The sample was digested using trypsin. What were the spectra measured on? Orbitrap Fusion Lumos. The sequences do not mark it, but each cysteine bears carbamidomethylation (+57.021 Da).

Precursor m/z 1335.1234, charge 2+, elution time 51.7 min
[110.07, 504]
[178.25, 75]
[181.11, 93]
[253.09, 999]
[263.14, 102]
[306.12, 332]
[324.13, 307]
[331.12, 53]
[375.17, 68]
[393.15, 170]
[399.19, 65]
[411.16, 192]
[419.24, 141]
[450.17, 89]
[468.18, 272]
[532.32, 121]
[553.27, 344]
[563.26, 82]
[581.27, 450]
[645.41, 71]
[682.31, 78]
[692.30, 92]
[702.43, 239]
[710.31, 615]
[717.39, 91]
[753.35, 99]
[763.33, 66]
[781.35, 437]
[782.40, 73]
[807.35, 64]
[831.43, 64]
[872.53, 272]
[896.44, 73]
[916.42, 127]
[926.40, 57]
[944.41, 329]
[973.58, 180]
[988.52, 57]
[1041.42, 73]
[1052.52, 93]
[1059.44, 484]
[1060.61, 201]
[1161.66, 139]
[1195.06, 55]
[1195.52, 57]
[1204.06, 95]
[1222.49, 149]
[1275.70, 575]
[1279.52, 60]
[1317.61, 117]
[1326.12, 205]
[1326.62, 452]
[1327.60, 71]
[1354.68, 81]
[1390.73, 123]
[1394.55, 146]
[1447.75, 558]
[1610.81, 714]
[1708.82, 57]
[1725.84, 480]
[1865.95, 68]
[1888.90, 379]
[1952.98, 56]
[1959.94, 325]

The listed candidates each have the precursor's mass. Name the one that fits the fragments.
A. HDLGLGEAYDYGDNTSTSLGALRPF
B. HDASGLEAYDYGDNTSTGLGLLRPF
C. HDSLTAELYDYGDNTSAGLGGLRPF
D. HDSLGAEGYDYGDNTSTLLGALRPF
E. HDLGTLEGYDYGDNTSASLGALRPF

B fits best. b and y ions matched to peaks: 5 for A, 29 for B, 5 for C, 8 for D and 5 for E.

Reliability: 99%
Interpreted peaks:
- b2, 253.09
- y15, 1610.81
- b7, 710.31
- y12, 1275.70
- y14, 1447.75
- imm(H), 110.07
- b10, 1059.44
- y16, 1725.84
- precursor-17^2, 1326.62
- b6, 581.27
- b8, 781.35
- y17, 1888.90
- a6, 553.27
- b3-18, 306.12
- b9, 944.41
- y18, 1959.94
- b3, 324.13
- b5, 468.18
- y8, 872.53
- y6, 702.43
- precursor-18^2, 1326.12
- y10, 1060.61
- b4, 411.16
- y9, 973.58
- b4-18, 393.15
- b11, 1222.49
- b13, 1394.55
- y3, 419.24
- y11, 1161.66
- a9, 916.42
- y13, 1390.73
- y4, 532.32
- y2, 263.14
- a8, 753.35
- b23^2, 1204.06
- b7-18, 692.30
- b5-18, 450.17
- b6-18, 563.26
- a7, 682.31
- b10-18, 1041.42
- y5, 645.41
- b8-18, 763.33
- b12, 1279.52
- b9-18, 926.40
- y16-17, 1708.82
- b23-18^2, 1195.06
- int. DNT, 331.12